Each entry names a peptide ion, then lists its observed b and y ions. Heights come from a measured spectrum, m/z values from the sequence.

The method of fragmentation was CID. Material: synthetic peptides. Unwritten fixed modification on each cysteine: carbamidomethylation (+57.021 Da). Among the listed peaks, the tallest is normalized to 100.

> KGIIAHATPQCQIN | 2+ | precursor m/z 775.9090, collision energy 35
412.292 = 2% = b(4)
483.329 = 4% = b(5)
589.311 = 2% = b(11)^2
620.388 = 8% = b(6)
626.809 = 4% = y(11)^2
653.340 = 30% = b(12)^2
662.293 = 2% = y(5)
691.425 = 12% = b(7)
709.882 = 100% = b(13)^2
711.862 = 4% = y(13)^2
759.345 = 36% = y(6)
792.473 = 29% = b(8)
860.393 = 10% = y(7)
931.430 = 3% = y(8)
1017.584 = 6% = b(10)
1068.489 = 3% = y(9)
1139.526 = 3% = y(10)
1177.615 = 4% = b(11)

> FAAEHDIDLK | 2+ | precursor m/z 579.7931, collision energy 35
219.113 = 6% = b(2)
260.197 = 51% = y(2)
290.150 = 4% = b(3)
370.701 = 4% = y(6)^2
375.224 = 6% = y(3)
419.193 = 4% = b(4)
435.222 = 4% = y(7)^2
450.198 = 3% = b(8)^2
470.740 = 26% = y(8)^2
488.308 = 12% = y(4)
506.740 = 23% = b(9)^2
556.251 = 15% = b(5)
603.335 = 9% = y(5)
671.278 = 12% = b(6)
740.394 = 29% = y(6)
784.362 = 11% = b(7)
869.436 = 10% = y(7)
899.389 = 100% = b(8)
940.473 = 18% = y(8)
1011.511 = 5% = y(9)
1012.473 = 15% = b(9)

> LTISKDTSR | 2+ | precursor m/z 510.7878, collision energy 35
175.119 = 9% = y(1)
215.139 = 15% = b(2)
303.664 = 6% = y(5)^2
329.692 = 2% = b(6)^2
347.180 = 11% = y(6)^2
363.199 = 38% = y(3)
403.722 = 100% = y(7)^2
415.255 = 6% = b(4)
454.246 = 64% = y(8)^2
478.226 = 55% = y(4)
543.350 = 4% = b(5)
606.321 = 32% = y(5)
658.377 = 21% = b(6)
693.353 = 92% = y(6)
759.425 = 6% = b(7)
806.437 = 45% = y(7)
846.457 = 13% = b(8)
907.484 = 4% = y(8)

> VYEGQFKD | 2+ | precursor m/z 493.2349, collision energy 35
262.140 = 5% = y(2)
263.139 = 38% = b(2)
392.182 = 14% = b(3)
409.208 = 10% = y(3)
426.716 = 16% = b(7)^2
443.701 = 9% = y(7)^2
449.203 = 6% = b(4)
537.267 = 4% = y(4)
577.262 = 5% = b(5)
594.288 = 28% = y(5)
723.331 = 100% = y(6)
724.330 = 52% = b(6)
852.425 = 9% = b(7)
886.394 = 10% = y(7)

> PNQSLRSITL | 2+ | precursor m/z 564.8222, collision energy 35
212.103 = 28% = b(2)
233.150 = 40% = y(2)
295.187 = 1% = y(5)^2
340.162 = 28% = b(3)
346.234 = 3% = y(3)
348.693 = 9% = b(6)^2
392.209 = 17% = b(7)^2
427.194 = 11% = b(4)
433.266 = 11% = y(4)
448.751 = 68% = b(8)^2
459.274 = 3% = y(8)^2
499.275 = 100% = b(9)^2
516.296 = 3% = y(9)^2
540.278 = 7% = b(5)
589.367 = 23% = y(5)
696.379 = 15% = b(6)
702.451 = 18% = y(6)
783.411 = 8% = b(7)
789.483 = 51% = y(7)
896.495 = 78% = b(8)
917.541 = 49% = y(8)
997.543 = 9% = b(9)
1031.584 = 13% = y(9)

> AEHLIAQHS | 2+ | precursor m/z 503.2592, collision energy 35
201.087 = 6% = b(2)
243.109 = 11% = y(2)
338.146 = 25% = b(3)
371.167 = 3% = y(3)
382.208 = 3% = b(7)^2
403.219 = 100% = y(7)^2
442.204 = 35% = y(4)
451.230 = 89% = b(4)
467.741 = 11% = y(8)^2
555.289 = 32% = y(5)
564.314 = 28% = b(5)
635.351 = 10% = b(6)
668.373 = 26% = y(6)
763.410 = 17% = b(7)
805.432 = 6% = y(7)

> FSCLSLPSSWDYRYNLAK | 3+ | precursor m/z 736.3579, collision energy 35
304.674 = 2% = y(5)^2
395.138 = 4% = b(3)
464.256 = 4% = y(7)^2
508.222 = 5% = b(4)
595.254 = 3% = b(5)
658.325 = 39% = y(10)^2
701.841 = 4% = y(11)^2
708.339 = 9% = b(6)
750.367 = 78% = y(12)^2
806.910 = 29% = y(13)^2
850.426 = 100% = y(14)^2
906.968 = 42% = y(15)^2
927.505 = 2% = y(7)
979.455 = 2% = b(9)
986.983 = 33% = y(16)^2
1030.499 = 8% = y(17)^2

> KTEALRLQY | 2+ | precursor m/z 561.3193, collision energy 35
182.081 = 16% = y(1)
230.150 = 5% = b(2)
310.140 = 9% = y(2)
359.193 = 5% = b(3)
406.753 = 5% = b(7)^2
423.224 = 14% = y(3)
430.230 = 5% = b(4)
470.782 = 100% = b(8)^2
497.272 = 19% = y(8)^2
543.314 = 53% = b(5)
579.325 = 9% = y(4)
692.409 = 12% = y(5)
699.415 = 7% = b(6)
763.446 = 19% = y(6)
812.499 = 16% = b(7)
892.489 = 28% = y(7)
940.557 = 16% = b(8)
993.536 = 49% = y(8)

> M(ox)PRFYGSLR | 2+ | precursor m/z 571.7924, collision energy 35
175.119 = 60% = y(1)
245.095 = 7% = b(2)
288.203 = 13% = y(2)
298.164 = 7% = y(5)^2
371.698 = 3% = y(6)^2
375.235 = 10% = y(3)
384.679 = 13% = b(6)^2
401.197 = 13% = b(3)
428.195 = 17% = b(7)^2
432.257 = 40% = y(4)
449.748 = 67% = y(7)^2
484.737 = 10% = b(8)^2
498.275 = 33% = y(8)^2
548.265 = 27% = b(4)
595.320 = 33% = y(5)
711.328 = 20% = b(5)
742.388 = 90% = y(6)
768.350 = 13% = b(6)
855.382 = 50% = b(7)
968.466 = 100% = b(8)

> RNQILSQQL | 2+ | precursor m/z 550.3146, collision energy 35
260.160 = 19% = y(2)
271.151 = 1% = b(2)
313.193 = 3% = b(5)^2
356.709 = 3% = b(6)^2
388.219 = 9% = y(3)
399.210 = 6% = b(3)
420.738 = 6% = b(7)^2
475.251 = 61% = y(4)
484.767 = 100% = b(8)^2
512.294 = 36% = b(4)
588.335 = 21% = y(5)
625.378 = 98% = b(5)
701.419 = 5% = y(6)
712.410 = 22% = b(6)
829.478 = 1% = y(7)
840.469 = 32% = b(7)
968.527 = 4% = b(8)

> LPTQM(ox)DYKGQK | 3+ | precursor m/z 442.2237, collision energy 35
147.113 = 9% = y(1)
211.144 = 6% = b(2)
230.648 = 1% = y(4)^2
312.192 = 50% = b(3)
332.193 = 7% = y(3)
369.693 = 4% = y(6)^2
460.288 = 3% = y(4)
497.239 = 10% = b(8)^2
507.240 = 7% = y(8)^2
525.750 = 9% = b(9)^2
557.763 = 39% = y(9)^2
587.286 = 1% = b(5)
589.779 = 23% = b(10)^2
606.290 = 100% = y(10)^2
623.351 = 4% = y(5)
702.313 = 14% = b(6)
738.378 = 3% = y(6)

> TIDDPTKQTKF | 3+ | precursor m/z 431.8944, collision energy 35
166.086 = 2% = y(1)
215.139 = 14% = b(2)
425.245 = 35% = y(7)^2
445.193 = 6% = b(4)
482.759 = 4% = y(8)^2
540.272 = 100% = y(9)^2
564.798 = 1% = b(10)^2
596.814 = 12% = y(10)^2

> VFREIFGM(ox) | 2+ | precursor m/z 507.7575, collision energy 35
166.053 = 22% = y(1)
223.075 = 46% = y(2)
247.144 = 7% = b(2)
370.143 = 75% = y(3)
403.245 = 14% = b(3)
425.235 = 4% = b(7)^2
458.223 = 4% = y(7)^2
483.227 = 5% = y(4)
532.288 = 6% = b(4)
612.270 = 7% = y(5)
645.372 = 100% = b(5)
768.371 = 32% = y(6)
792.440 = 89% = b(6)
849.462 = 33% = b(7)
915.439 = 5% = y(7)

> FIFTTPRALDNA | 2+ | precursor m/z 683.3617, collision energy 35
261.160 = 12% = b(2)
408.228 = 8% = b(3)
432.209 = 4% = y(4)
467.761 = 8% = b(8)^2
503.246 = 27% = y(5)
509.276 = 12% = b(4)
524.303 = 12% = b(9)^2
553.285 = 42% = y(10)^2
609.828 = 4% = y(11)^2
610.324 = 23% = b(5)
638.838 = 15% = b(11)^2
659.347 = 8% = y(6)
756.400 = 100% = y(7)
857.448 = 27% = y(8)
863.477 = 4% = b(7)
958.495 = 31% = y(9)
1047.599 = 15% = b(9)
1105.564 = 54% = y(10)
1162.625 = 12% = b(10)